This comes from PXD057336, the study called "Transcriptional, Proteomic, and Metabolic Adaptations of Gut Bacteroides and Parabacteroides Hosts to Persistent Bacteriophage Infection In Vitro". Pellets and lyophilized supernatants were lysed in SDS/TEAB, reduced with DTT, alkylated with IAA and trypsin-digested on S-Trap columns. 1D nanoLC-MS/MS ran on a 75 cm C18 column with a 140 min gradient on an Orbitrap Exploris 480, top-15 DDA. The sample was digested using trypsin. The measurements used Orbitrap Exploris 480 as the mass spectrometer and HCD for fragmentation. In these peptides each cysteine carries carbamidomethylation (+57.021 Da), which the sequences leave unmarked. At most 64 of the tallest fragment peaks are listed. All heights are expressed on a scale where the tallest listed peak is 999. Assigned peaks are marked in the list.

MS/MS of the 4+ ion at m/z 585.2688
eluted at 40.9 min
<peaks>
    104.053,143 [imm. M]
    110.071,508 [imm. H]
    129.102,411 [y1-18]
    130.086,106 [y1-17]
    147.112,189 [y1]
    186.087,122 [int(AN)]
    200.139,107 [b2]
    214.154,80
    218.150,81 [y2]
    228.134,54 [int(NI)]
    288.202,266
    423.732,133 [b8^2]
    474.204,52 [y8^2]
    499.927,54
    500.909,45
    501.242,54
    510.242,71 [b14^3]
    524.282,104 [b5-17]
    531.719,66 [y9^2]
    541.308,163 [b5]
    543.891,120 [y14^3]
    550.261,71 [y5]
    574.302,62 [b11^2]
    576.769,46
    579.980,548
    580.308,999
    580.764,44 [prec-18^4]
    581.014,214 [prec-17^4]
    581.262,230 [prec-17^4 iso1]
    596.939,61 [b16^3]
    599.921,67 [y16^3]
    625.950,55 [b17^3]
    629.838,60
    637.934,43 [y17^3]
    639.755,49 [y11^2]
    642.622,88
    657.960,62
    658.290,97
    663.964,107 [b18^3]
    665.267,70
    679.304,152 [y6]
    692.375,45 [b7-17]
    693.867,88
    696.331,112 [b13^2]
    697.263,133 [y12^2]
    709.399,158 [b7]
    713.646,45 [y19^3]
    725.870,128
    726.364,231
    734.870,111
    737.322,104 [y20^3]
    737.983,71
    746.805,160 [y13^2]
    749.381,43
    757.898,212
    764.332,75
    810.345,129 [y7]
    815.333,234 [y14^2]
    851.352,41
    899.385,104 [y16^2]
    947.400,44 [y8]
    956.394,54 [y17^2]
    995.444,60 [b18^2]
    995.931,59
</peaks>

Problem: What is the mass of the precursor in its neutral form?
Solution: The calculation (m/z − 1.00728) × 4 returns 2337.046 Da.

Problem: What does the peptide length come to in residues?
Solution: Length: 21 residues.

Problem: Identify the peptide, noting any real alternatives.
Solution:
1. KANINPAHVDSEDHMESNMAK (confident, 99%)

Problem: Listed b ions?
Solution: b2, b5, b7, b8, b11, b13, b14, b16, b17 and b18.

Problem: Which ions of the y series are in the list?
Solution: y1, y2, y5, y6, y7, y8, y9, y11, y12, y13, y14, y16, y17, y19 and y20.